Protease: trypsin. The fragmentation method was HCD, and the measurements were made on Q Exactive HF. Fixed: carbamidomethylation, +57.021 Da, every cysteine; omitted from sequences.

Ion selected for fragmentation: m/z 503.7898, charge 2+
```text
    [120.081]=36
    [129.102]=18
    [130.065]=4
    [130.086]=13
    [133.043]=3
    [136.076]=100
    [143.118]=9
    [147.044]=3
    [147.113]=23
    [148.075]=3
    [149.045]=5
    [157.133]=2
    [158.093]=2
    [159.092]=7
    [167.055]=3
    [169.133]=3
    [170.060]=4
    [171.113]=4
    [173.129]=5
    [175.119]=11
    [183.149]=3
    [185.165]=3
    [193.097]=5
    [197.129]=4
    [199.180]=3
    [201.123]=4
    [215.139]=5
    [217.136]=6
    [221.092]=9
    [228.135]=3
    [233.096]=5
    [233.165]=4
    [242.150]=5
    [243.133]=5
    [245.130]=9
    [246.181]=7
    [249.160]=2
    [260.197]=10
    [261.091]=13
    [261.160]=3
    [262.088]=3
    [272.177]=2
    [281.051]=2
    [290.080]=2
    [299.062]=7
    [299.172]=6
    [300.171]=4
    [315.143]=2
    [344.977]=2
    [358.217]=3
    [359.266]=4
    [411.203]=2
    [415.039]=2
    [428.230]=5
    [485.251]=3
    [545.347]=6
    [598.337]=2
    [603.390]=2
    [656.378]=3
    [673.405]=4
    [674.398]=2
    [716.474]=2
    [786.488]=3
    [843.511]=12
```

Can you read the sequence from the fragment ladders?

The precursor has m/z 503.7898 and charge 2+, which gives a neutral mass of 1005.565 Da.

y series | from C-terminus | start H2O + H+ (19.018):
y1 147.113: +128.095 = K
y2 246.181: +99.068 = V
y3 359.266: +113.085 = L/I
y4 545.347: +186.081 = W
y5 673.405: +128.058 = Q
y6 786.488: +113.083 = L/I
y7 843.511: +57.023 = G
Going from the last y ion to the whole peptide (MH+): 163.06 = Y

YGLQWLVK, calculated mass 1005.565 Da, is the peptide that was matched. The mass differences alone cannot distinguish L from I.

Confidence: near certain
Ion assignments: 129.102 = y1-H2O, 130.086 = y1-NH3, 136.076 = Y immonium, 143.118 = int GL-CO, 147.113 = y1, 159.092 = W immonium, 171.113 = int GL, 193.097 = a2, 221.092 = b2, 242.150 = int LQ, 246.181 = y2, 272.177 = int WL-CO, 299.172 = int GLQ, 300.171 = int WL, 315.143 = int QW, 359.266 = y3, 428.230 = int LQW, 485.251 = int GLQW, 545.347 = y4, 656.378 = y5-NH3, 673.405 = y5, 786.488 = y6, 843.511 = y7